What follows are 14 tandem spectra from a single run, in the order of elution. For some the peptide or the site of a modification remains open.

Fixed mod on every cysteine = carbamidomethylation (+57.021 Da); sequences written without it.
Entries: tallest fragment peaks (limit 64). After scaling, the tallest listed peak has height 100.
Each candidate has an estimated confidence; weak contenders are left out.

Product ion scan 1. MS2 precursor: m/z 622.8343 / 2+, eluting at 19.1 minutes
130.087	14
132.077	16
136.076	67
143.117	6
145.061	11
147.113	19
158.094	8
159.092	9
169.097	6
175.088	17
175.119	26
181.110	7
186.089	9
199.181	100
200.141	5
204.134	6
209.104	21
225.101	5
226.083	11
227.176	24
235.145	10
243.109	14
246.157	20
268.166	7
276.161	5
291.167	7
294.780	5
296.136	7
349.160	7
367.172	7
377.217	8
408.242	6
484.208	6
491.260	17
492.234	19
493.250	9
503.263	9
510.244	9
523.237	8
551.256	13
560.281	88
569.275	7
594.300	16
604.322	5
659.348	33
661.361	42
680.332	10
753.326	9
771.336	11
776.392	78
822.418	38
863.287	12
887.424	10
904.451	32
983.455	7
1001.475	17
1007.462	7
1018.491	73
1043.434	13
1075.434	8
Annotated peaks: 175.119 is y1+ +R | 377.217 is y3+ +TT | 491.260 is y4+ +N | 661.361 is y6+ +GI | 776.392 is y7+ +N(+0.98) | 904.451 is y8+ +Q | 1018.491 is y9+ +N | 227.176 is b2+ +LI | 158.094 is y1-NH3+ | 887.424 is y8-NH3+ | 1001.475 is y9-NH3+ | 199.181 is a2+
Sequence: LINQN(+0.98)GINTTR 0.99
Modified residues: deamidation on N5

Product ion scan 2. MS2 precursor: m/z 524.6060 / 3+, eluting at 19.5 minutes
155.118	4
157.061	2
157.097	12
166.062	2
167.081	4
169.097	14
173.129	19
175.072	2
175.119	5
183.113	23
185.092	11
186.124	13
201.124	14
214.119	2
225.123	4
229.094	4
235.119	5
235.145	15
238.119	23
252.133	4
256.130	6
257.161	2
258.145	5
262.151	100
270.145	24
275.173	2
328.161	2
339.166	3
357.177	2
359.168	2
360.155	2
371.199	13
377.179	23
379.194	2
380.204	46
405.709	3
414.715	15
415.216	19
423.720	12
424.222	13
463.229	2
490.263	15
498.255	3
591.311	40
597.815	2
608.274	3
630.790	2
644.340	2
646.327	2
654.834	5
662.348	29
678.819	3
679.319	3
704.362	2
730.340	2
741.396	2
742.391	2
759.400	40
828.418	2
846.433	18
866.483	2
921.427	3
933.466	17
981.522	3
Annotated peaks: 275.173 is y2+ +QK | 866.483 is y7+ | 981.522 is y8+ +D | 597.815 is y10++ +NV | 654.834 is y11++ +N | 704.362 is y12++ +V | 377.179 is b3+ +YVN | 257.161 is y2-H2O+ | 258.145 is y2-NH3+ | 646.327 is y11-NH3++ | 359.168 is b3-H2O+ | 360.155 is b3-NH3+ | 235.145 is a2+
Sequence: YVNNVDHLNNIQK selected as M+1 0.80

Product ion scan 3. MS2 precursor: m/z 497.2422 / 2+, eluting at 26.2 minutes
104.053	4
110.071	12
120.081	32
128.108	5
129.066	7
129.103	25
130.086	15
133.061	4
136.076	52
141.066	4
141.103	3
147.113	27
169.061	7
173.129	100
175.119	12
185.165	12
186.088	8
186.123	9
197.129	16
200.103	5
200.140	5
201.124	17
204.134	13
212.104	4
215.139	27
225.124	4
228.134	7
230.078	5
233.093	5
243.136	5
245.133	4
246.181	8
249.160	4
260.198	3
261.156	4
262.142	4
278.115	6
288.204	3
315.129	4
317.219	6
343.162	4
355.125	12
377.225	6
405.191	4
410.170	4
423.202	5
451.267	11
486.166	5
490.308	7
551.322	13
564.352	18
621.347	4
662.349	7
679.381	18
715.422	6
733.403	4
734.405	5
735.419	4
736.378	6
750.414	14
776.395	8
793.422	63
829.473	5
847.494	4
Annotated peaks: 147.113 is y1+ +K | 246.181 is y2+ +V | 377.225 is y3+ +M | 490.308 is y4+ +L | 621.347 is y5+ +M | 736.378 is y6+ +D | 129.103 is y1-H2O+ | 130.086 is y1-NH3+ | 169.061 is b2-H2O+ | 355.125 is b4-H2O+ | 486.166 is b5-H2O+ | 104.053 is imm(M)
Sequence: EGADMLMVK 0.90
Modified residues: none

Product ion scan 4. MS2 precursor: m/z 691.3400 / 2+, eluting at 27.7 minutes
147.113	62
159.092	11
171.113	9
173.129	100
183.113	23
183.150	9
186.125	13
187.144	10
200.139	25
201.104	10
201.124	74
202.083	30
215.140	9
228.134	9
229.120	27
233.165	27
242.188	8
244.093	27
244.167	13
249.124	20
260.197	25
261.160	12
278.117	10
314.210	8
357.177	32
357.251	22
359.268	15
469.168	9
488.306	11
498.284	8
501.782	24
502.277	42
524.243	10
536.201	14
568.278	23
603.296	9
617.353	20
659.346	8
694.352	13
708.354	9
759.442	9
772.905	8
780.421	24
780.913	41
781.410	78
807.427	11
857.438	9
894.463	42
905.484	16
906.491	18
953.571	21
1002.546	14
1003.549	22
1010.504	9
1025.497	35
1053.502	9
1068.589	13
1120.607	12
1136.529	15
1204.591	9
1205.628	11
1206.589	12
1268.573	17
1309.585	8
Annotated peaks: 147.113 is y1+ +K | 260.197 is y2+ +I | 359.268 is y3+ +V | 488.306 is y4+ +E | 617.353 is y5+ +E | 780.421 is y6+ +Y | 894.463 is y7+ +N | 1025.497 is y8+ +M | 1268.573 is y10+ +DQ | 229.120 is b2+ +LD | 357.177 is b3+ +Q | 242.188 is y2-H2O+ | 1136.529 is y9-NH3+ | 568.278 is y9-H2O++ | 201.124 is a2+ | 536.201 is int(NYEE)
Sequence: LDQMNYEEVIK 0.99
Modified residues: none
Termini: one end was not made by the enzyme

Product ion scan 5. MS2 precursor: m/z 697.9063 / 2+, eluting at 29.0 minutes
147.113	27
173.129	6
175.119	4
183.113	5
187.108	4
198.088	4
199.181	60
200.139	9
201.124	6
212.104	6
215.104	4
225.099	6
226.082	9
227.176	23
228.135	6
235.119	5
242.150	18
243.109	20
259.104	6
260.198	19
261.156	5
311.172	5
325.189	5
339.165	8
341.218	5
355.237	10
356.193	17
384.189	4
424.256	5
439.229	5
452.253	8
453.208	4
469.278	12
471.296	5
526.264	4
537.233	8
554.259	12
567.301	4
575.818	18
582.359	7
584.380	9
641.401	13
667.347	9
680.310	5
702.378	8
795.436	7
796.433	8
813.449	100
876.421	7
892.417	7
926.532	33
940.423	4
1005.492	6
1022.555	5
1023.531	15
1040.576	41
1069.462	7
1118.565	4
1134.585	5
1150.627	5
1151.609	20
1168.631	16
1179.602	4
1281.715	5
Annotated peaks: 147.113 is y1+ +K | 260.198 is y2+ +I | 584.380 is y5+ +PNI | 641.401 is y6+ +G | 813.449 is y8+ +N(+0.98)G | 926.532 is y9+ +L | 1040.576 is y10+ +N | 1168.631 is y11+ +Q | 1281.715 is y12+ +L | 227.176 is b2+ +IL | 355.237 is b3+ +Q | 469.278 is b4+ +N | 582.359 is b5+ +L | 1151.609 is y11-NH3+ | 452.253 is b4-NH3+ | 199.181 is a2+ | 200.139 is int(NL-CO) | 212.104 is int(PN) | 228.135 is int(NL) | 242.150 is int(LQ) | 243.109 is int(QN) | 325.189 is int(PNI) | 341.218 is int(NII) | 356.193 is int(LQN)
Sequence: ILQNLN(+0.98)GGPNIIK 0.95
Modified residues: deamidation on N6

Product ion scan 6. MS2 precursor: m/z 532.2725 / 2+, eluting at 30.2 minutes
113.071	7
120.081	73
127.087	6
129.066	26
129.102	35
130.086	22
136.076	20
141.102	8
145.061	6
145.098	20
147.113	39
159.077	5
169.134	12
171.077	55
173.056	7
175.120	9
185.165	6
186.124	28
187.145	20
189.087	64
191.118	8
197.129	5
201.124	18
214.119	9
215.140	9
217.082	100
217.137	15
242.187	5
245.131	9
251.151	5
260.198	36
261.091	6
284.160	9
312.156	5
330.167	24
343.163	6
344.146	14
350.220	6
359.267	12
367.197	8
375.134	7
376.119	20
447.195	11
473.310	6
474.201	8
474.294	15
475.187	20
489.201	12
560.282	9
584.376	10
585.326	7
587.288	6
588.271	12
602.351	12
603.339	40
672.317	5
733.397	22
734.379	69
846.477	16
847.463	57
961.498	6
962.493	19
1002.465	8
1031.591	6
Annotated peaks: 147.113 is y1+ +K | 260.198 is y2+ +I | 359.267 is y3+ +V | 474.294 is y4+ +N(+0.98) | 603.339 is y5+ +E | 734.379 is y6+ +M | 847.463 is y7+ +L | 962.493 is y8+ +D | 217.082 is b2+ +TD | 330.167 is b3+ +L | 129.102 is y1-H2O+ | 130.086 is y1-NH3+ | 242.187 is y2-H2O+ | 585.326 is y5-H2O+ | 312.156 is b3-H2O+ | 189.087 is a2+ | 217.137 is int(LM-CO) | 245.131 is int(LM) | 261.091 is int(ME) | 344.146 is int(EN(+0.98)V) | 376.119 is int(MEN(+0.98)) | 475.187 is int(MEN(+0.98)V) | 489.201 is int(DLME)
Sequence: TDLMEN(+0.98)VIK 0.98
Modified residues: deamidation on N6

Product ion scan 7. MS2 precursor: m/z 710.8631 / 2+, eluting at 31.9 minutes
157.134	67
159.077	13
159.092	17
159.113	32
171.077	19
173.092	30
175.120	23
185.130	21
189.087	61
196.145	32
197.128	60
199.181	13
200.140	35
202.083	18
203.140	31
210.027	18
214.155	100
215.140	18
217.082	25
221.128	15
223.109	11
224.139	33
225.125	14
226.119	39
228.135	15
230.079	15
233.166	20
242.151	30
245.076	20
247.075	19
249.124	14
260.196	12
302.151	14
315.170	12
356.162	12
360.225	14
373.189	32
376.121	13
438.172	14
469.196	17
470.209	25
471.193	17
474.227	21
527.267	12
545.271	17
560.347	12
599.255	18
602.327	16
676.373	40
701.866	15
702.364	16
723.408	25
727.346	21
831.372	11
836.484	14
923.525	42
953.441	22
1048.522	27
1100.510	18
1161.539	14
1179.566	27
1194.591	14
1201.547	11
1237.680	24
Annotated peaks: 203.140 is y2+ +AL | 676.373 is y6+ | 1048.522 is y9+ +DEK | 1179.566 is y10+ +M | 242.151 is b2+ +QL | 373.189 is b3+ +M | 185.130 is y2-H2O+ | 1161.539 is y10-H2O+ | 224.139 is b2-H2O+ | 225.125 is b2-NH3+ | 356.162 is b3-NH3+ | 470.209 is b4-H2O+ | 471.193 is b4-NH3+ | 599.255 is b5-H2O+ | 727.346 is b6-H2O+ | 953.441 is b8-NH3+ | 1100.510 is b9-NH3+ | 1201.547 is b10-NH3+ | 214.155 is a2+ | 701.866 is p-H2O++ | 545.271 is int(PQFTA) | 702.364 is p-H2O++ M+1
Sequence: QLMDEKPQFTAL 0.75

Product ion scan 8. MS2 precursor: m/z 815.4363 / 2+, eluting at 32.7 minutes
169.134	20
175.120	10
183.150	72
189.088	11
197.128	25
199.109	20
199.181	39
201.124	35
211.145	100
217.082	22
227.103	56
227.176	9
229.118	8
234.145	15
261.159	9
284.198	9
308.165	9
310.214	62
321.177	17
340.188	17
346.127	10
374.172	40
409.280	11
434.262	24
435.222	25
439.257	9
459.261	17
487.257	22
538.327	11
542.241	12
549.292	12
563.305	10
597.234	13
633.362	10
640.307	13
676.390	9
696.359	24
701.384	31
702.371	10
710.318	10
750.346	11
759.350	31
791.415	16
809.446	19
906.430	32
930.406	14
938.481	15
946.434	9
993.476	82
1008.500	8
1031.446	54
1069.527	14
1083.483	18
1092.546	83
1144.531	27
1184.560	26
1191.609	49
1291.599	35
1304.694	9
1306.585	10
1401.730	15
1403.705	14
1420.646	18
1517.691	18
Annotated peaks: 234.145 is y2+ +SK | 434.262 is y4+ +SL | 563.305 is y5+ +E | 676.390 is y6+ +I | 791.415 is y7+ +D | 993.476 is y9+ +SN(+0.98) | 1092.546 is y10+ +V | 1191.609 is y11+ +V | 1304.694 is y12+ +L | 701.384 is y13++ +P | 229.118 is b2+ +EV | 439.257 is b4+ +PL | 538.327 is b5+ +V | 308.165 is b3-H2O+ | 201.124 is a2+ | 310.214 is int(VPL) | 409.280 is int(VPLV)
Sequence: EVPLVVSN(+0.98)DIESLSK 0.98
Modified residues: deamidation on N8

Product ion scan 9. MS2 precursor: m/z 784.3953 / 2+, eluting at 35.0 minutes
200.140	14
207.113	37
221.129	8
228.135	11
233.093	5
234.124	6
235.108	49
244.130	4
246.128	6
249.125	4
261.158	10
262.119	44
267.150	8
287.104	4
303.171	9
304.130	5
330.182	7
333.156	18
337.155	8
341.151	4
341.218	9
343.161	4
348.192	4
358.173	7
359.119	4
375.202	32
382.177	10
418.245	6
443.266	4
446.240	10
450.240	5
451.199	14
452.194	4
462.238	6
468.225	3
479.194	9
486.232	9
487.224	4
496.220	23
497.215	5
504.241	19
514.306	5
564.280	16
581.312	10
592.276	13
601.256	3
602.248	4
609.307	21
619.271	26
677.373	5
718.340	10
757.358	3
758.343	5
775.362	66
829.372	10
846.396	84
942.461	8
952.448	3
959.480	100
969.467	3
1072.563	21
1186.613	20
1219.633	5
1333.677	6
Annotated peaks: 261.158 is y2+ +NK | 375.202 is y3+ +N | 504.241 is y4+ +E | 619.271 is y5+ +D | 718.340 is y6+ +V | 775.362 is y7+ +G | 846.396 is y8+ +A | 959.480 is y9+ +L | 1072.563 is y10+ +I | 1186.613 is y11+ +N | 1333.677 is y12+ +F | 235.108 is b2+ +YA | 382.177 is b3+ +F | 496.220 is b4+ +N | 609.307 is b5+ +I | 244.130 is y2-NH3+ | 358.173 is y3-NH3+ | 486.232 is y4-H2O+ | 487.224 is y4-NH3+ | 601.256 is y5-H2O+ | 602.248 is y5-NH3+ | 757.358 is y7-H2O+ | 758.343 is y7-NH3+ | 829.372 is y8-NH3+ | 942.461 is y9-NH3+ | 479.194 is b4-NH3+ | 592.276 is b5-NH3+ | 207.113 is a2+ | 468.225 is a4+ | 581.312 is a5+ | 200.140 is int(NI-CO) | 228.135 is int(NI) | 234.124 is int(FN-CO) | 262.119 is int(FN) | 333.156 is int(AFN) | 341.218 is int(NIL) | 343.161 is int(AGVD) | 359.119 is int(DEN) | 446.240 is int(AFNI)
Sequence: YAFNILAGVDENNK 0.99
Modified residues: none
Termini: one end was not made by the enzyme

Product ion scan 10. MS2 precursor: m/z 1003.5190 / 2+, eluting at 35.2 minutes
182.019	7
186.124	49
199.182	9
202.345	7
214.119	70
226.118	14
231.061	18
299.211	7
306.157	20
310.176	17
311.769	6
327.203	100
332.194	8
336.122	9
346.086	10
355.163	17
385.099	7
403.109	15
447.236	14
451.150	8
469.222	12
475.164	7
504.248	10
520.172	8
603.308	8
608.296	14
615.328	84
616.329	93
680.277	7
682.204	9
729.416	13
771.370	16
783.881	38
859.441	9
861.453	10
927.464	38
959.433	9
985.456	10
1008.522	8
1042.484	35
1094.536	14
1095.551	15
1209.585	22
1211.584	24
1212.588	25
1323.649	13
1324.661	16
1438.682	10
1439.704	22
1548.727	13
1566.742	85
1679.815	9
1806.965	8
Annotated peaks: 332.194 is y3+ +NAK | 608.296 is y5+ +FE | 771.370 is y6+ +Y | 927.464 is y8+ +GV | 1042.484 is y9+ +N(+0.98) | 1212.588 is y11+ +GL | 1566.742 is y14+ +PQE | 783.881 is y14++ | 1679.815 is y15+ +L | 214.119 is b2+ +NV | 327.203 is b3+ +L | 1548.727 is y14-H2O+ | 310.176 is b3-NH3+ | 186.124 is a2+ | 299.211 is a3+ | 226.118 is int(PQ) | 355.163 is int(PQE)
Sequence: NVLLPQEGLN(+0.98)GVYFENAK 0.99
Modified residues: deamidation on N10

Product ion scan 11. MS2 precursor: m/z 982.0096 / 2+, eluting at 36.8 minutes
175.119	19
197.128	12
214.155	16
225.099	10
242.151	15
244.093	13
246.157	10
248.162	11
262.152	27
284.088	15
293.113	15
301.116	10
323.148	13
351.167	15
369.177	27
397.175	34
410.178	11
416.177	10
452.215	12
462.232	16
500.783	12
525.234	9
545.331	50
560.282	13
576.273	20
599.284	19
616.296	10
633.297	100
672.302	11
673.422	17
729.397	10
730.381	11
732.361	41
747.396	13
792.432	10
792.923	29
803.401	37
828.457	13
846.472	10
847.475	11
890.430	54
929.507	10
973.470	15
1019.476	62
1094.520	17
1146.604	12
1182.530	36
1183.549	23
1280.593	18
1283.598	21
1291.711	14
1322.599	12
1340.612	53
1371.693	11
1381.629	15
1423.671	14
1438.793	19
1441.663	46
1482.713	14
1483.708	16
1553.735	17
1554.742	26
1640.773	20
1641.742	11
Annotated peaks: none
Sequence: no reliable match

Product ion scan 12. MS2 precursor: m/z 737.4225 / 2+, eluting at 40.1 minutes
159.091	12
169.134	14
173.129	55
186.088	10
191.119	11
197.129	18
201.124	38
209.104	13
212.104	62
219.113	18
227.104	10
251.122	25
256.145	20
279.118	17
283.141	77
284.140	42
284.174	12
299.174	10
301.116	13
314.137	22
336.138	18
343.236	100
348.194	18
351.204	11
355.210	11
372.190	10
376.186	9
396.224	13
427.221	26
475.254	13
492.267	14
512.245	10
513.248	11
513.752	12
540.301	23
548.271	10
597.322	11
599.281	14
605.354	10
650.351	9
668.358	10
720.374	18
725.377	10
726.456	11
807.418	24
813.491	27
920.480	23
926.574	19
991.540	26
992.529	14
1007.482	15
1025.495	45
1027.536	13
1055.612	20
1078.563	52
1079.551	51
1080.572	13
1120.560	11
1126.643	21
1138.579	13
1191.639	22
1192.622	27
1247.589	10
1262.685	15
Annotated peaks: 343.236 is y3+ +PVK | 726.456 is y7+ | 813.491 is y8+ +S | 926.574 is y9+ +L | 1055.612 is y10+ +E | 1126.643 is y11+ +A | 201.124 is b2+ +SL | 348.194 is b3+ +F | 548.271 is b5+ +AE | 355.210 is y7-NH3++ | 173.129 is a2+ | 372.190 is int(LSGN)
Sequence: SLFAELSGNLVPVK 0.99
Modified residues: none
Termini: one end was not made by the enzyme

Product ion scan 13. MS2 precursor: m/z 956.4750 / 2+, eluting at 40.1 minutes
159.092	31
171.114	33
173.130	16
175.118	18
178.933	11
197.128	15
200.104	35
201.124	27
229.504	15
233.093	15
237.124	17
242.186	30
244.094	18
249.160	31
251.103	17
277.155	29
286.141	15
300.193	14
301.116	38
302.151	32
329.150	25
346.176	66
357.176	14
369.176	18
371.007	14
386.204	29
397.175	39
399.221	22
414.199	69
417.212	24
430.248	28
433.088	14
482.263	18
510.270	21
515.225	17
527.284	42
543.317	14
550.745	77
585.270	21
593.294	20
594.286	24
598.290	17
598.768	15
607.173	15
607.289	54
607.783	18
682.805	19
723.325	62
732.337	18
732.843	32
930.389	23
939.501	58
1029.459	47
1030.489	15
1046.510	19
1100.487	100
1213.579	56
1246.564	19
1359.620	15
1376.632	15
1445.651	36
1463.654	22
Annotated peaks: 237.124 is y2+ +AF | 200.104 is b2+ +AQ | 329.150 is b3+ +E | 930.389 is b8+ | 1029.459 is b9+ +V | 515.225 is b9++ | 1100.487 is b10+ +A | 550.745 is b10++ | 1213.579 is b11+ +L | 607.289 is b11++ | 1376.632 is b12+ +Y | 1463.654 is b13+ +S | 732.337 is b13++ | 598.290 is b11-H2O++ | 598.768 is b11-NH3++ | 1359.620 is b12-NH3+ | 1445.651 is b13-H2O+ | 723.325 is b13-H2O++ | 286.141 is int(DVA) | 300.193 is int(SIV) | 414.199 is int(QDVA) | 732.843 is b13++ M+1
Sequence: AQEDDKQDVALYSIVAF 0.99
Modified residues: none
Termini: one end was not made by the enzyme

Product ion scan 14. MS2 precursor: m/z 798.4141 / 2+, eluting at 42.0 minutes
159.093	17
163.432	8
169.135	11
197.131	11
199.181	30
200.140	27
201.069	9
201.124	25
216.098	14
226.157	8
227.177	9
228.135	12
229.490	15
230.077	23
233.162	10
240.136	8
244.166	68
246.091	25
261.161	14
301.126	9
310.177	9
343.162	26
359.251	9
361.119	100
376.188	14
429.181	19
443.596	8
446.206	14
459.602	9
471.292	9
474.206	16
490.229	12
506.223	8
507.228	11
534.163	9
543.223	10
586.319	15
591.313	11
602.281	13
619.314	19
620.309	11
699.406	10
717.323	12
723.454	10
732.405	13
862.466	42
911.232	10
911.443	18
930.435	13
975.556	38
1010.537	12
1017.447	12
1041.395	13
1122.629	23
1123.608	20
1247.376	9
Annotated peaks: 244.166 is y2+ +PK | 471.292 is y4+ +NI | 586.319 is y5+ +D | 699.406 is y6+ +I | 862.466 is y7+ +Y | 975.556 is y8+ +L | 1122.629 is y9+ +F | 246.091 is b2+ +MN | 361.119 is b3+ +D | 474.206 is b4+ +L | 226.157 is y2-H2O+ | 717.323 is b6-NH3+ | 446.206 is a4+ | 343.162 is int(NDL) | 376.188 is int(DLF) | 490.229 is int(NDLF) | 506.223 is int(YIDN)
Sequence: MNDLFLYIDNIPK 0.99
Modified residues: none
Termini: one end was not made by the enzyme

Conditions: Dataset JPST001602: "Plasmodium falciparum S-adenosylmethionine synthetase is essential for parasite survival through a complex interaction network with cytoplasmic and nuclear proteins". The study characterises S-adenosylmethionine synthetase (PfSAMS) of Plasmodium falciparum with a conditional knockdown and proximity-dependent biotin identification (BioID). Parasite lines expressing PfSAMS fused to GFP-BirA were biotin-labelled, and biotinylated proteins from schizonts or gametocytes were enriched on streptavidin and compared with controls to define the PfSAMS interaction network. Recorded for this sample: organism: Plasmodium falciparum; strain: NF54; extract: streptavidin pull-down of biotinylated proteins; method: nanoLC-MS/MS Orbitrap Exploris 480 DDA positive mode. The digesting enzyme was trypsin. Frag. method: HCD.